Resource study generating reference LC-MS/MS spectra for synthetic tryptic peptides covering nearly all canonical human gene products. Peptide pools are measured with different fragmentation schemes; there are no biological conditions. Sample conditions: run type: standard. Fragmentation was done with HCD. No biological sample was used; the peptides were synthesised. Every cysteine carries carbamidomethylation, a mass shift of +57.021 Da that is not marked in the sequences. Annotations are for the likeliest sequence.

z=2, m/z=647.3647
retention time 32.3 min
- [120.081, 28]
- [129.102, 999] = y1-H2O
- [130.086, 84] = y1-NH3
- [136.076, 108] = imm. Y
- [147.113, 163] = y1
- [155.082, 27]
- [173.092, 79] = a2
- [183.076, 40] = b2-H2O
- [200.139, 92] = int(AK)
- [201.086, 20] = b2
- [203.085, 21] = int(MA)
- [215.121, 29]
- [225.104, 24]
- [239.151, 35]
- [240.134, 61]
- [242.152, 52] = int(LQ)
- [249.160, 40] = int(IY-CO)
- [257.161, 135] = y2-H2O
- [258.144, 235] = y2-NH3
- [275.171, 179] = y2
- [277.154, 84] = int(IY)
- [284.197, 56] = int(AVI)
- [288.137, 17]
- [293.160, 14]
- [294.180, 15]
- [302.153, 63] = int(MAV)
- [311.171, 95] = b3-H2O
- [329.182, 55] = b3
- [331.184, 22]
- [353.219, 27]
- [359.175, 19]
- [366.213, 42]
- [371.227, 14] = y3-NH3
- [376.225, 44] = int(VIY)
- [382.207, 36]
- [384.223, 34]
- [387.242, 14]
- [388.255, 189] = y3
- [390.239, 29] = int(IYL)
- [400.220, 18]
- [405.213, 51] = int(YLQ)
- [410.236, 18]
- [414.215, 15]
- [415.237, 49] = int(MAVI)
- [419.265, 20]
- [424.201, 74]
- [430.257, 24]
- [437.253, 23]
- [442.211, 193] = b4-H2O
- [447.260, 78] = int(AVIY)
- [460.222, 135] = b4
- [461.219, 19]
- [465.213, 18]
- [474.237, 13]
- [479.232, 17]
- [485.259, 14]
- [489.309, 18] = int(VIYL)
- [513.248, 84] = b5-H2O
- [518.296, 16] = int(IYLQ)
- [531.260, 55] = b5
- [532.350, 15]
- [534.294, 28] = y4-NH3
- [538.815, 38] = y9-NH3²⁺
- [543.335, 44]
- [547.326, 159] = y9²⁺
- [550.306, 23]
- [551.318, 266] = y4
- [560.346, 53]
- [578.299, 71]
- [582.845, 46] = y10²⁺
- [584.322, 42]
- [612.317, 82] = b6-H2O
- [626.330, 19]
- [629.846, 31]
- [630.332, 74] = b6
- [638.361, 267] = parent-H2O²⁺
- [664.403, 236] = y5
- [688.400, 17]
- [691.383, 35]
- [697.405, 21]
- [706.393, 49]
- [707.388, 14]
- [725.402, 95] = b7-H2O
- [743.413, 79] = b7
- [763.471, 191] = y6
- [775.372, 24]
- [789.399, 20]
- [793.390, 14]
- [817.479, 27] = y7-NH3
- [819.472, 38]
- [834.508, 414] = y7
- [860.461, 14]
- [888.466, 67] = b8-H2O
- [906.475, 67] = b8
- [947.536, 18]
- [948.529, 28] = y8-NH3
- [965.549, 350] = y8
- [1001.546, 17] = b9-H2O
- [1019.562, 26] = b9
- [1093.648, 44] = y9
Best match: EAKMAVIYLQK
Conf.: confident
PTMs: none | Precursor mass error: -1.1 ppm | Explained intensity: 83% | Neutral mass: 1292.715 Da | Order not shown by the fragments: none